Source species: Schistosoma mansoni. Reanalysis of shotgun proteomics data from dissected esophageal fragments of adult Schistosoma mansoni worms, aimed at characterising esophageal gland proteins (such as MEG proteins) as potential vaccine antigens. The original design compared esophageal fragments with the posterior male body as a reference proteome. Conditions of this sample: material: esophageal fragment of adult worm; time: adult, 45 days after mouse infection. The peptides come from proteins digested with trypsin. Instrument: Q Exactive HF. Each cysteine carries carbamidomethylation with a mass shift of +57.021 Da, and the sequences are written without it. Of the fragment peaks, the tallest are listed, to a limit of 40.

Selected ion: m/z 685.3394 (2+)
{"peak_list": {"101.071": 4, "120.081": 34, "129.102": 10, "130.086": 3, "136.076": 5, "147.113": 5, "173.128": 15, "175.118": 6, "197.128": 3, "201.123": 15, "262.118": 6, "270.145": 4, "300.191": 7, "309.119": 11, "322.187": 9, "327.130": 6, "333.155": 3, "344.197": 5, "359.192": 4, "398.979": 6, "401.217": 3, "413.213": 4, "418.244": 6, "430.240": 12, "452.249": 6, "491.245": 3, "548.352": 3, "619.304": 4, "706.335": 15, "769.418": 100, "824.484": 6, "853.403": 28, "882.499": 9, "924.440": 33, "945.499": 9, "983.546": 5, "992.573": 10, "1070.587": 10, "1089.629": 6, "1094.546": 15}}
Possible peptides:
- AGFGLAFSQDQTK, 99%
Elemental formula: C61H92N16O20
Mass error: -2.3 ppm
Share of listed intensity explained: 37%
Cleavages seen: 8 of 12
Precursor neutral mass: 1368.664 Da
Matched peaks: 101.071 (a2), 120.081 (immonium F), 129.102 (y1-H2O), 130.086 (y1-NH3), 147.113 (y1), 262.118 (int(GFG)), 333.155 (b4), 359.192 (y3-NH3), 491.245 (y4), 619.304 (y5), 706.335 (y6), 853.403 (y7), 924.440 (y8), 1094.546 (y10)
Probably co-isolated: SIVSTIPIEPASR, 2+, precursor 685.39. Ions: 175.118 (y1), 201.123 (b2), 300.191 (b3), 430.240 (y4), 769.418 (y7), 882.499 (y8), 983.546 (y9), 1070.587 (y10)